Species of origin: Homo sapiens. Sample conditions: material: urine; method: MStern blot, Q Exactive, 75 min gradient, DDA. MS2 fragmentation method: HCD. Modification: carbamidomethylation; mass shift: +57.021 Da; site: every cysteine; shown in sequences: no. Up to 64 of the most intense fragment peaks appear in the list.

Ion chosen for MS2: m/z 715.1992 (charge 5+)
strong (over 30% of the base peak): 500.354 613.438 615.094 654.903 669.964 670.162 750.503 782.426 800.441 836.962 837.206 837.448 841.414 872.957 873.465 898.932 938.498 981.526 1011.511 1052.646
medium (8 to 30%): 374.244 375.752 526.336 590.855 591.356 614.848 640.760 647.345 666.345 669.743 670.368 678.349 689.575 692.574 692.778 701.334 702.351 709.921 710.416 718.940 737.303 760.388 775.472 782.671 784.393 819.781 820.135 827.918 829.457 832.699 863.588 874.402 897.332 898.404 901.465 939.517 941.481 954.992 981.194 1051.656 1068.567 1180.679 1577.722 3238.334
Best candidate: LIFAGKQLEDGRTLSDYNIQKESTLHLVLRL with an M+1 precursor
Certainty: high, 90%
Modifications: none
Chemical formula: C160H264N44O48
Monoisotopic mass: 3569.9570 Da
Intensity explained: 41%
Observed mass: 3570.960 Da (M+1 peak)
Order not fixed by the main ion series: L1-F3, A4-K6, L8-G11, R12-D16, Y17-N18, S23-T24, V28-L31
Ion assignments:
| m/z | ion |
|---|---|
| 613.44 | y5 |
| 500.35 | y4 |
| 800.44 | y20^3+ |
| 750.50 | y6 |
| 654.90 | y11^2+ |
| 873.47 | b16^2+ isotope |
| 1011.51 | b18^2+ |
| 872.96 | b16^2+ |
| 938.50 | y24^3+ |
| 981.53 | y25^3+ isotope |
| 375.75 | y6^2+ |
| 591.36 | y10^2+ isotope |
| 374.24 | b3 |
| 718.94 | y12^2+ |
| 863.59 | y7 |
| 981.19 | y25^3+ |
| 1051.66 | y9 |
| 775.47 | y13^2+ |
| 710.42 | y12-NH3^2+ |
| 709.92 | y12-H2O^2+ |
| 590.86 | y10^2+ |
| 526.34 | y9^2+ |